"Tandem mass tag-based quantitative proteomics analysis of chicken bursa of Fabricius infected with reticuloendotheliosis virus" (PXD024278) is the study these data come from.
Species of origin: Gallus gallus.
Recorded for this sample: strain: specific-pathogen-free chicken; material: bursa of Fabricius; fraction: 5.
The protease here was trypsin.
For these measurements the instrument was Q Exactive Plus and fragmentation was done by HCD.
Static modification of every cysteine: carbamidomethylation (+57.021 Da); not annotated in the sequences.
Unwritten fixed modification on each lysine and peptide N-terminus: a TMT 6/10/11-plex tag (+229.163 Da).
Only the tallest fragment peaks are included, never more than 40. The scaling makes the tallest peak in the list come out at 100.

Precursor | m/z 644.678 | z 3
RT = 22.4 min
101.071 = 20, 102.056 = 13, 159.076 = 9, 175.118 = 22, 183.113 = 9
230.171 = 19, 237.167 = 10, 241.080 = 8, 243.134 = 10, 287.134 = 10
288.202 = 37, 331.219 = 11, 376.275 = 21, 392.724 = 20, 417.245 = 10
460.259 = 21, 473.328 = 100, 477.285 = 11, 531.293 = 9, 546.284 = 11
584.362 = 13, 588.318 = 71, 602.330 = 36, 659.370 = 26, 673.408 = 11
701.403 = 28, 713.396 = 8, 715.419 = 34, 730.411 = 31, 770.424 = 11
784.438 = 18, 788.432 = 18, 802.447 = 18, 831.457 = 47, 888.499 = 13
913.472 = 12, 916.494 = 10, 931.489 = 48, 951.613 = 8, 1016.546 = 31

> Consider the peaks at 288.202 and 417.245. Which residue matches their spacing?
It works out to 129.043, which fits glutamate (E) (residue mass 129.043).

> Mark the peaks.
{"175.118": "y1", "288.202": "y2", "417.245": "y3", "546.284": "y4", "659.370": "y5", "730.411": "y6", "831.457": "y7", "1016.546": "y9", "331.219": "b1", "460.259": "b2", "588.318": "b3", "701.403": "b4", "788.432": "b5", "916.494": "b6", "770.424": "b5-H2O", "673.408": "a4", "888.499": "a6", "243.134": "int. LE", "287.134": "int. GQT", "101.071": "imm. Q", "102.056": "imm. E", "230.171": "tag ion"}

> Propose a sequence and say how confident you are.
TEQLSQGQTALEELR
Estimated probability: 0.99
Other possibilities: n/a

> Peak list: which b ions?
b1, b2, b3, b4, b5 and b6.

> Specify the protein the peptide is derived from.
SH3 domain-containing kinase-binding protein 1 (RCJMB04_1g20, Q5ZMQ7), residues 673 to 687; it is shared, with other genes numbering 1.

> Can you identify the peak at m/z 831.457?
That's y7 at m/z 831.457, in other words the last 7 residues (TALEELR), charge 1+.

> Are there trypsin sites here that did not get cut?
It has none.